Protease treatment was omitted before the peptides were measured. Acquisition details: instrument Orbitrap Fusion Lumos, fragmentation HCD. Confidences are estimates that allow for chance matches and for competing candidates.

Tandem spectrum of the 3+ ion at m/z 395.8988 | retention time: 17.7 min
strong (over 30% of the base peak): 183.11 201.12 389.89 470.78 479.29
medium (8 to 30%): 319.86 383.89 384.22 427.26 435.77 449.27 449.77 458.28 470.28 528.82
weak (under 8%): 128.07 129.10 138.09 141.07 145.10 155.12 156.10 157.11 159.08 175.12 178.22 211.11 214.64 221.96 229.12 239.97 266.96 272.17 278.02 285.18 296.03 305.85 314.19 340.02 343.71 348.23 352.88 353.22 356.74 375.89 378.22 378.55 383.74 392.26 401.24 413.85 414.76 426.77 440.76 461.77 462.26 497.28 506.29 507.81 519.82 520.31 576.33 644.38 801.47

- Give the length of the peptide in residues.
  It contains 10 residues.

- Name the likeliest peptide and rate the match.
    EVSSAKRRPR, confident

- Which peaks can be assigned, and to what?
  precursor-H2O 3+ (389.89), y8 2+ (479.29), y8-NH3 2+ (470.78), a2 (201.12), y7-NH3 2+ (427.26), y9 2+ (528.82), y8-H2O 2+ (470.28), y8 3+ (319.86), y7 2+ (435.77), y9-NH3 2+ (520.31), y1-H2O (157.11), y2 (272.17), b2-H2O (211.11), y6 2+ (392.26), y6-NH3 2+ (383.74), b9 2+ (506.29), y7-H2O 2+ (426.77), b2 (229.12), y1 (175.12), y9-H2O 2+ (519.82), internal SA (159.08), y5 2+ (356.74), y9 3+ isotope (353.22), y9 3+ (352.88), internal SA-H2O (141.07), y3 2+ (214.64), b9-H2O 2+ (497.28), y5-NH3 2+ (348.23)